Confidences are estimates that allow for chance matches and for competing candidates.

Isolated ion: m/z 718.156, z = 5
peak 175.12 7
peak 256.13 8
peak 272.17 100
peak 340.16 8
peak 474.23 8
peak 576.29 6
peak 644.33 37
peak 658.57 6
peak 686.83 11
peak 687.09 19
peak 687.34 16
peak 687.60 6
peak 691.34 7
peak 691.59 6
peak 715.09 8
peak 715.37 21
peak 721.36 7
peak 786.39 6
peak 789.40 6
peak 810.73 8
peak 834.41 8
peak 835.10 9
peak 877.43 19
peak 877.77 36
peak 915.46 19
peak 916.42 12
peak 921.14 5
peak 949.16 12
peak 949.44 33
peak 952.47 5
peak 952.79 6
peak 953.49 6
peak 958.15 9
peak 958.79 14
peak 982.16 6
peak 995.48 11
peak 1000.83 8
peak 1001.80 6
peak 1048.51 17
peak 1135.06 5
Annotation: 175.12 is y1, 272.17 is y2, 474.23 is y4, 644.33 is y6, 715.37 is y7, 340.16 is b3, 576.29 is b5, 721.36 is b13 2+, 810.73 is b20 3+, 834.41 is b21 3+, 877.43 is b22 3+, 915.46 is b23 3+, 958.15 is b24 3+, 1000.83 is b26 3+, 877.77 is b22 3+ iso1
Match: TTHHVVSGLRESHEYFFRVFAENQAGLSDPR [very likely, 90%]
Modifications: none
Molecular formula: C159H236N48O48
Calculated mass: 3585.7502 Da
Explained intensity: 55%
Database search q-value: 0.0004
From protein: Titin (Ttn, A2ASS6)
Residues: 28218-28248
Observed mass: 3585.744 Da

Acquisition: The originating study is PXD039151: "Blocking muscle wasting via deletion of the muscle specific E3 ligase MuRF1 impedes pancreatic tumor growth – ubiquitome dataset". Source species: Mus musculus. Sample conditions: material: tibialis anterior muscle (pooled); extract: diGly (K-ε-GG) ubiquitin remnant peptide enrichment. The peptides come from proteins digested with trypsin. Run on Orbitrap Fusion Lumos, fragmented with HCD.